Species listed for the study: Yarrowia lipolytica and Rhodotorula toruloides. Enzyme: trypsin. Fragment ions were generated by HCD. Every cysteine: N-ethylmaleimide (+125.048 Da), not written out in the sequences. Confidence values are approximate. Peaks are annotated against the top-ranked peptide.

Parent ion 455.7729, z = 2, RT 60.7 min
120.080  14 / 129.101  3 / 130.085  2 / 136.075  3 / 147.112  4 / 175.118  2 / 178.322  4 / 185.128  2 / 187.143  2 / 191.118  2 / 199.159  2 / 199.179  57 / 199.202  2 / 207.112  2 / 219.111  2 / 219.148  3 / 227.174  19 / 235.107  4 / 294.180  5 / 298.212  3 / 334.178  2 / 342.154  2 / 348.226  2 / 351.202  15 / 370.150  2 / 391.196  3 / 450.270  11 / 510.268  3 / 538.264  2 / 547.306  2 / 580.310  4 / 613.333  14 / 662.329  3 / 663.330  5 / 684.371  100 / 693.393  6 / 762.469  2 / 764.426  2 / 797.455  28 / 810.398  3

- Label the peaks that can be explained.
  684.371 [y_6], 199.179 [a_2], 797.455 [y_7], 227.174 [b_2], 351.202 [y_3], 613.333 [y_5], 120.080 [imm F], 450.270 [y_4], 294.180 [y_2], 147.112 [y_1], 235.107 [internal AY], 136.075 [imm Y], 129.101 [y_1-H2O], 391.196 [internal AYVG], 298.212 [b_3], 207.112 [internal AY-CO], 185.128 [internal LA], 130.085 [y_1-NH3], 764.426 [b_7], 334.178 [y_3-NH3]

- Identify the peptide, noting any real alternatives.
    LLAYVGFK: 0.99